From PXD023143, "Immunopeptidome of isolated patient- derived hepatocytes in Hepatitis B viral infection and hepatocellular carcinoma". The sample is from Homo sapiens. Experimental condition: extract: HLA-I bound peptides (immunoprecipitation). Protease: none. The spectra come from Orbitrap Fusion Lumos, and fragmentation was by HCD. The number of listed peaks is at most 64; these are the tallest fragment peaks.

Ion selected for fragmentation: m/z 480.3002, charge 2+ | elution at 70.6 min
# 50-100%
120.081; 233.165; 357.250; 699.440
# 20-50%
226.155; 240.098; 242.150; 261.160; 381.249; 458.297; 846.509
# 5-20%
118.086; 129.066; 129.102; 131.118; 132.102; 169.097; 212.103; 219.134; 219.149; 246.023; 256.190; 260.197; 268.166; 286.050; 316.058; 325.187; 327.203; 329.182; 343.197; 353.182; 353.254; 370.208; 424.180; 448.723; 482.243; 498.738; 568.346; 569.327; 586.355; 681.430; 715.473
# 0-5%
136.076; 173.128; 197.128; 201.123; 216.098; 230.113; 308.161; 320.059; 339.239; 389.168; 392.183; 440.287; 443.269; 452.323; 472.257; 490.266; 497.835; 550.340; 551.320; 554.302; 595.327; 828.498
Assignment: LFLQTPKI
Reliability: 99%
Modifications: none; Calculated monoisotopic mass: 958.5852 Da; Precursor error: +0.7 ppm; Bonds covered: 7 of 7; Measured neutral mass: 958.586 Da; Residues whose order the peaks leave open: none
Explained peaks: 120.081 = Imm-F | 132.102 = y_1 | 212.103 = internal QT-H2O | 226.155 = internal PK | 230.113 = internal QT | 233.165 = a_2 | 242.150 = internal LQ | 260.197 = y_2 | 261.160 = b_2 | 325.187 = internal LQT-H2O | 327.203 = internal TPK | 339.239 = y_3-H2O | 343.197 = internal LQT | 357.250 = y_3 | 440.287 = y_4-H2O | 458.297 = y_4 | 490.266 = internal FLQT | 568.346 = y_5-H2O | 569.327 = y_5-NH3 | 586.355 = y_5 | 681.430 = y_6-H2O | 699.440 = y_6 | 828.498 = b_7 | 846.509 = y_7